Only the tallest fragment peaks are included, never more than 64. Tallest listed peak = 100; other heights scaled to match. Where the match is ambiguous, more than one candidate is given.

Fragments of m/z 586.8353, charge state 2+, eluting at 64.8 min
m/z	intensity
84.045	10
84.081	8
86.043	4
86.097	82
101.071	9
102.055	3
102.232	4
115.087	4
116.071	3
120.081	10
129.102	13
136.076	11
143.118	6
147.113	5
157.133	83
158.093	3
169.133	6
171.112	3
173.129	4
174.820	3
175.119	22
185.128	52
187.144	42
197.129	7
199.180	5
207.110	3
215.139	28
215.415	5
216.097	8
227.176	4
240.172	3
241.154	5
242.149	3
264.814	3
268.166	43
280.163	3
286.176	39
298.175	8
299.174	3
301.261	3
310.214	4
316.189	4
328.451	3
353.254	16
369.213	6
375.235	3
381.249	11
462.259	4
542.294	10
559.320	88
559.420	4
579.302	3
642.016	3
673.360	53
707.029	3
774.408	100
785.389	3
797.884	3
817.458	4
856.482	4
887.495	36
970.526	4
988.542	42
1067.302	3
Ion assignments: 86.097 (imm(L/I)), 157.133 (a2), 158.093 (y1-NH3), 175.119 (y1), 185.128 (b2), 187.144 (internal LT-CO), 197.129 (internal LT-H2O), 215.139 (internal LT), 216.097 (internal TN), 268.166 (b3-H2O), 280.163 (y5²⁺), 286.176 (b3), 298.175 (internal TLT-H2O), 316.189 (internal TLT), 375.235 (y3), 381.249 (b4-H2O), 542.294 (y5-NH3), 559.320 (y5), 673.360 (y6), 774.408 (y7), 887.495 (y8), 970.526 (y9-H2O), 988.542 (y9)
Peptide call: ALTLTNPSSLR, probability 0.99
Mods: none
Molecular formula: C50H89N15O17
Calculated mass: 1171.6561 Da
Precursor mass error: -0.0 ppm
Explained intensity: 79%
Backbone bonds with an ion: 7 of 10
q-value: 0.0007
From protein: Vesicle-fusing ATPase (PANT1444_LOCUS8163, A0A7S0HIC7)
Observed mass: 1171.656 Da

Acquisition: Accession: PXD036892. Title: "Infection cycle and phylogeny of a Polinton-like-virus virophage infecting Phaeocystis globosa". The sample: method: Q Exactive HF. Peptides were generated by digestion with trypsin. Note that fragmentation was by HCD.